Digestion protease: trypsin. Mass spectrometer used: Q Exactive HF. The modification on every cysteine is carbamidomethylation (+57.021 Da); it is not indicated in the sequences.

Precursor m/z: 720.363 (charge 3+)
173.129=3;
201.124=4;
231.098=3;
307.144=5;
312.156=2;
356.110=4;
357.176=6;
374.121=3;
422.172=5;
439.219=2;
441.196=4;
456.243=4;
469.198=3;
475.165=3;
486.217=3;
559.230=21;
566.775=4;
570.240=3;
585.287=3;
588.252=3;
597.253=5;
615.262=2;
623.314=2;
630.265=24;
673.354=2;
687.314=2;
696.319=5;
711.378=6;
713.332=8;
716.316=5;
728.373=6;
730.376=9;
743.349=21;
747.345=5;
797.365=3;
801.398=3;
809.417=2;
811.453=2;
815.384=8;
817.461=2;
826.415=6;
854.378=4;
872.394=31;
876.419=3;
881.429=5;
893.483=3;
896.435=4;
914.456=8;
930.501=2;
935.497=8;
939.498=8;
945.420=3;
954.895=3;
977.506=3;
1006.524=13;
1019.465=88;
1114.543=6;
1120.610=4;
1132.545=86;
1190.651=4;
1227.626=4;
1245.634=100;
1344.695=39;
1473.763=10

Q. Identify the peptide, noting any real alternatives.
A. VTEEDLQVLLFEIAHDCK
Certainty: almost certain

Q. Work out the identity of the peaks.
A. [(307.144, "y2"), (422.172, "y3"), (559.230, "y4"), (630.265, "y5"), (743.349, "y6"), (872.394, "y7"), (1019.465, "y8"), (1132.545, "y9"), (566.775, "y9 2+"), (1245.634, "y10"), (623.314, "y10 2+"), (1344.695, "y11"), (201.124, "b2"), (687.314, "b6"), (815.384, "b7"), (914.456, "b8"), (854.378, "y7-H2O"), (1114.543, "y9-H2O"), (1227.626, "y10-H2O"), (728.373, "y12-NH3 2+"), (312.156, "b3-H2O"), (441.196, "b4-H2O"), (797.365, "b7-H2O"), (896.435, "b8-H2O"), (173.129, "a2"), (231.098, "internal TE"), (356.110, "internal EED-H2O"), (357.176, "internal DLQ"), (374.121, "internal EED"), (456.243, "internal DLQV"), (475.165, "internal TEED"), (486.217, "internal EDLQ")]

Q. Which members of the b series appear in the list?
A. b2, b6, b7 and b8.